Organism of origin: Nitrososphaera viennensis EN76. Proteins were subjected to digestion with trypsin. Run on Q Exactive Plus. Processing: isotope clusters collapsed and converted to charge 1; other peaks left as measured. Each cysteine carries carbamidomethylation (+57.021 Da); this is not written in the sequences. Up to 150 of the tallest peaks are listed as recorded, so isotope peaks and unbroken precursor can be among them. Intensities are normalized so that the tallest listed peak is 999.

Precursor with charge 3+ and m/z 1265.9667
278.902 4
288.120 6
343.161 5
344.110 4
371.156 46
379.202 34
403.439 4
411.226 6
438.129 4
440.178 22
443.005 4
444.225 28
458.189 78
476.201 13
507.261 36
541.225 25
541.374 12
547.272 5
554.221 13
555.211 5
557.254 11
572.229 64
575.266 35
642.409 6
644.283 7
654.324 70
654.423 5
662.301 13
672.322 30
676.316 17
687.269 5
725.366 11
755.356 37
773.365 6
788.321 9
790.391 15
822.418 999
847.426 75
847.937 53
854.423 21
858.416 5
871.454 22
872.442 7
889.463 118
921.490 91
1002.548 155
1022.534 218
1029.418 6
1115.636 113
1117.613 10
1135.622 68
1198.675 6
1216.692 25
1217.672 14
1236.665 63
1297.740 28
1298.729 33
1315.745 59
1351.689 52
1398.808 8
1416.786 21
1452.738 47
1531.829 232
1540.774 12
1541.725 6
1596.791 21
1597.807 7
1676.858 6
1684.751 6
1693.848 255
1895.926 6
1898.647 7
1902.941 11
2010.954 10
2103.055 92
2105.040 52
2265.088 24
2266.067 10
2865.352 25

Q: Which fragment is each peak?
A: 343.161 (b4-H2O); 371.156 (int DPSA); 379.202 (y3); 444.225 (int PAFQ); 458.189 (b5-H2O); 476.201 (b5); 507.261 (y4); 547.272 (a6); 557.254 (b6-H2O); 572.229 (int PSADSN); 575.266 (b6); 644.283 (b7-H2O); 654.324 (y5); 662.301 (b7); 676.316 (int PAFQMT); 725.366 (y6); 773.365 (b8-NH3); 790.391 (b8); 822.418 (y7); 847.426 (y16^2+); 871.454 (b9-H2O); 872.442 (b9-NH3); 889.463 (b9); 921.490 (y8); 1002.548 (b10); 1022.534 (y9); 1115.636 (b11); 1117.613 (y10-H2O); 1135.622 (y10); 1198.675 (b12-H2O); 1216.692 (b12); 1236.665 (y11); 1297.740 (b13-H2O); 1298.729 (b13-NH3); 1315.745 (b13); 1351.689 (y12); 1416.786 (b14); 1452.738 (y13); 1531.829 (b15); 1596.791 (y15); 1597.807 (y15 13C); 1693.848 (y16); 2103.055 (b21); 2265.088 (y22)

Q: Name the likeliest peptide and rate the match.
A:
- ASTTDVSKVILTVTDPSADSNPGSTDTITVPAFQMTK, 99%

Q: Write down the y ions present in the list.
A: y3, y4, y5, y6, y7, y8, y9, y10, y11, y12, y13, y15, y16 and y22.

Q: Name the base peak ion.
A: Assignment for m/z 822.418: y7, i.e. the last 7 residues (PAFQMTK), charge 1+.

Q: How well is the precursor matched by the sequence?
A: The theoretical m/z is 1265.9663, which gives an error of +0.3 ppm.

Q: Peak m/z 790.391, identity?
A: Peak at m/z 790.391, assigned b8: the first 8 residues (ASTTDVSK), charge 1+.